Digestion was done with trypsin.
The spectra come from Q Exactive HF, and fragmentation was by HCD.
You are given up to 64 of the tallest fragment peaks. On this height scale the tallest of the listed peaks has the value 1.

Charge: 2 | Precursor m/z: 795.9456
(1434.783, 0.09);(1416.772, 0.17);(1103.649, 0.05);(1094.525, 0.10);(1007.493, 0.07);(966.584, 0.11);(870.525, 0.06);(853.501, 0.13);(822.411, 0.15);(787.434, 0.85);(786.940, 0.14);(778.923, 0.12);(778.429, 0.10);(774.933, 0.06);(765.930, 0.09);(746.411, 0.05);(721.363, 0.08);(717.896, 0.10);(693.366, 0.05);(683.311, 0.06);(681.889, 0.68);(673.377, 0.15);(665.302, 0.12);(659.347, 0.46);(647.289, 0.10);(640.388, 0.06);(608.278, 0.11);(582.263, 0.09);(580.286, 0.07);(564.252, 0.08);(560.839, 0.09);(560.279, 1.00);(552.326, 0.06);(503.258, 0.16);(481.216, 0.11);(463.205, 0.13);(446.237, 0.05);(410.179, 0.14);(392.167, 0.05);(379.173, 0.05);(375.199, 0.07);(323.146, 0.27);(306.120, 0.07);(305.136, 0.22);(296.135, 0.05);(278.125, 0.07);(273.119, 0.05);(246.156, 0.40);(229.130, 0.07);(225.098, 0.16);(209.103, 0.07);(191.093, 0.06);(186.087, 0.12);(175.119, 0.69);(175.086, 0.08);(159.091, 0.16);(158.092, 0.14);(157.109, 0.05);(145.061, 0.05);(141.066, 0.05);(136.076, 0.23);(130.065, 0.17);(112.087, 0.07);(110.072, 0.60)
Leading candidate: VEGGQHLNVNVLRR
How sure: 0.90
Modifications: none
Elemental formula: C67H115N25O20
Monoisotopic mass: 1589.8750 Da
Mass error: +1.0 ppm
Intensity explained: 47%
Bonds covered: 6 of 13
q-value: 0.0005
Order not shown by the fragments: G3-Q5, N8-R13
Ions assigned: immonium H (110.072), immonium R-NH3 (112.087), y1-H2O (157.109), y1-NH3 (158.092), y1 (175.119), int(GQ) (186.087), int(GQH) (323.146), y9-NH3++ (552.326), y9++ (560.839), a6 (580.286), b6 (608.278), y5-NH3 (640.388), y12-NH3++ (673.377), y12++ (681.889), a7 (693.366), b7 (721.363), y13++ (746.411), precursor-H2O++ (786.940), precursor-NH3++ (787.434), y7-NH3 (853.501), y7 (870.525), y8-NH3 (966.584), y9-NH3 (1103.649), b13 (1416.772)